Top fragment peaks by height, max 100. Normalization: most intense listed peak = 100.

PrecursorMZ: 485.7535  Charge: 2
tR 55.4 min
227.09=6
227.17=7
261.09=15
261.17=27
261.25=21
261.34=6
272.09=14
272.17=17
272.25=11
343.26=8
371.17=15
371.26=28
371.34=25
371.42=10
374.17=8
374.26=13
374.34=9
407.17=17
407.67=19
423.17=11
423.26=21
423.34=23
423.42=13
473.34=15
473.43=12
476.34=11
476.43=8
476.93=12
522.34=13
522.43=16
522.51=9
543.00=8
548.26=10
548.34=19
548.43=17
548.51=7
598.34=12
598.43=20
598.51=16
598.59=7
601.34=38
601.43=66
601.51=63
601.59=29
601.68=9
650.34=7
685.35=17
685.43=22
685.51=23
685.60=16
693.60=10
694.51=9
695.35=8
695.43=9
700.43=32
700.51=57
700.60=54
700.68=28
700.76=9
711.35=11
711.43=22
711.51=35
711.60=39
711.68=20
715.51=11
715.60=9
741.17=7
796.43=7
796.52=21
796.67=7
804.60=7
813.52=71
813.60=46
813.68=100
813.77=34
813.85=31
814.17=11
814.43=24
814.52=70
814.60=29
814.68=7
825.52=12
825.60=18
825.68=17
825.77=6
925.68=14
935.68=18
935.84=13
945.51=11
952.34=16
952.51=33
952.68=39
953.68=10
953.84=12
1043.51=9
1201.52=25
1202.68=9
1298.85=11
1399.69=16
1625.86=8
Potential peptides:
* GVEYVFTR (0.85)
Precursor error: +0.5 ppm
Explained intensity: 10%
Bond coverage: 6 of 7
Source protein: NAD binding domain of 6-phosphogluconate dehydrogenase family protein (TS59_0034, A0AAE2JTF9)
Neutral mass: 969.492 Da
Ions assigned: 814.52: y6, 423.34: y3, 685.51: y5, 796.52: b7, 548.34: b5, 522.43: y4, 476.93: precursor-H2O(2+), 695.43: b6, 343.26: y5(2+)

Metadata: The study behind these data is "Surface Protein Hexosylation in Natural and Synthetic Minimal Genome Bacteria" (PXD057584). Species listed for the study: Mycoplasmoides genitalium G37 and Mycoplasma mycoides subsp. capri str. GM12. Sample conditions: strain: JCVI-Syn3A; material: membrane-enriched cell fraction; genotype: synthetic minimal genome; medium: SP4 medium with 3 mg/mL maltose; time: stationary phase; extract: trypsin/Lys-C digest, C18 cleanup. The proteins underwent trypsin digestion. MS instrument: LTQ Orbitrap Velos Pro. Low-resolution MS/MS; allow 0.5 m/z on fragment masses.